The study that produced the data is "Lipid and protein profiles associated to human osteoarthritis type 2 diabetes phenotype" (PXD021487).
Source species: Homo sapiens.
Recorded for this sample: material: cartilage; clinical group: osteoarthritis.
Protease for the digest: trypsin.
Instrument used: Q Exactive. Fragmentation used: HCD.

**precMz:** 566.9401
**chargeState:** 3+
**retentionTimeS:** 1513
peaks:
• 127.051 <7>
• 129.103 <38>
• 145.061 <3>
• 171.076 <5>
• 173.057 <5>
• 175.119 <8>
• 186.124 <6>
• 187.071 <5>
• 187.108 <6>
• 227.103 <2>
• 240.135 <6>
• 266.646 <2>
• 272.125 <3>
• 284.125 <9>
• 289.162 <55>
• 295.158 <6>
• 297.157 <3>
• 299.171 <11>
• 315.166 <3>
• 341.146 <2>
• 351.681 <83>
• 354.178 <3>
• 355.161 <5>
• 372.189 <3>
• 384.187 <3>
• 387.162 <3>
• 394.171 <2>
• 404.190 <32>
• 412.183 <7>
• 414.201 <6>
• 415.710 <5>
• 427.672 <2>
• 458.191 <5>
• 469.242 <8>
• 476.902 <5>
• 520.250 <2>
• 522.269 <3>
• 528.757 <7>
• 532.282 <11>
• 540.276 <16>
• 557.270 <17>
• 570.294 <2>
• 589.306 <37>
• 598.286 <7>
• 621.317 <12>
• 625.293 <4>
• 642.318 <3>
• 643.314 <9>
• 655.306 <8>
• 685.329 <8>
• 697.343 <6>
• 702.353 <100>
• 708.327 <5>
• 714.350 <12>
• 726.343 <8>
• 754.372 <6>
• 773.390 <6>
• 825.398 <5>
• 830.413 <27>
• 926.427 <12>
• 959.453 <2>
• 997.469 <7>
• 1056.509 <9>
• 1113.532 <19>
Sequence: GDVGEKGPEGAP[+15.9949]GKDGGR (90%)
Modified residues: oxidation on P12; Elemental formula: C68H111N23O28; Theoretical neutral mass: 1697.7969 Da; Precursor error: +0.9 ppm; Share of listed intensity explained: 77%; Bonds covered: 14 of 17; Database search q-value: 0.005; Source protein: Collagen alpha-1(II) chain (COL2A1, P02458); Position in protein: 768-785; Order not fixed by the main ion series: G1-D2, G4-E5
Annotated peaks: 175.119 (y1), 289.162 (y3), 404.190 (y4), 532.282 (y5), 266.646 (y5 2+), 589.306 (y6), 295.158 (y6 2+), 702.353 (y7), 351.681 (y7 2+), 773.390 (y8), 830.413 (y9), 415.710 (y9 2+), 959.453 (y10), 1056.509 (y11), 528.757 (y11 2+), 1113.532 (y12), 557.270 (y12 2+), 621.317 (y13 2+), 714.350 (y15 2+), 173.057 (b2), 272.125 (b3), 458.191 (b5), 926.427 (b10), 997.469 (b11), 387.162 (y4-NH3), 685.329 (y7-NH3), 520.250 (y11-NH3 2+), 625.293 (b7-H2O), 145.061 (a2), 171.076 (int P[+15.9949]G), 186.124 (int KG), 187.071 (int GE), 227.103 (int PE), 284.125 (int GPE), 297.157 (int GEK-H2O), 299.171 (int P[+15.9949]GK), 315.166 (int GEK), 341.146 (int GPEG), 355.161 (int PEGA), 372.189 (int GEKG), 414.201 (int P[+15.9949]GKD)